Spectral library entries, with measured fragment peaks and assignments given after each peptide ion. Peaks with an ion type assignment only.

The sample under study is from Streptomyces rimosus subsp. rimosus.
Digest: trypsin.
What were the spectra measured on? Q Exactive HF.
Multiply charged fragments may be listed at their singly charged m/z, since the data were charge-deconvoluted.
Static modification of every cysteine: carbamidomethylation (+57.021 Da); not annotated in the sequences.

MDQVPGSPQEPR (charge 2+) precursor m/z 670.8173
101.072 28 immonium Q
104.053 6 immonium M
175.120 16 y1
247.075 6 b2
272.172 11 y2
375.135 34 b3
474.207 3 b4
626.327 5 y5
770.375 4 y7
867.434 100 y8
966.503 5 y9
Probability correct: 99%

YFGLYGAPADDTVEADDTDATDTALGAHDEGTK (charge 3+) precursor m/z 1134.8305
283.145 34 a2
284.122 11 internal-PAD
292.130 6 internal-YGA
305.183 6 y3
311.139 29 b2
318.182 9 internal-FGL
334.176 9 internal-GLY
368.161 77 b3
399.152 27 internal-PADD
434.229 19 y4
453.251 29 a4
481.246 11 b4
500.201 11 internal-PADDT
549.255 15 y5
599.277 17 y12-NH3++
686.312 28 y6
744.374 12 a7
754.358 9 b7-H2O
757.348 11 y7
772.366 7 b7
814.370 55 y8
927.454 31 y9
998.493 18 y10
1099.542 34 y11
1214.568 23 y12
1307.068 8 y26-H2O++
1315.620 13 y13
1386.656 29 y14
1501.675 20 y15
1602.729 21 y16
1717.757 21 y17
1832.783 30 y18
1903.818 39 y19
2014.854 9 y20-H2O
2032.878 19 y20
2131.946 13 y21
2348.010 7 y23
2613.105 22 y26-H2O
2631.138 100 y26
2702.169 13 y27
2741.177 6 y28-H2O
2759.179 27 y28
2922.241 22 y29
Probability correct: 99%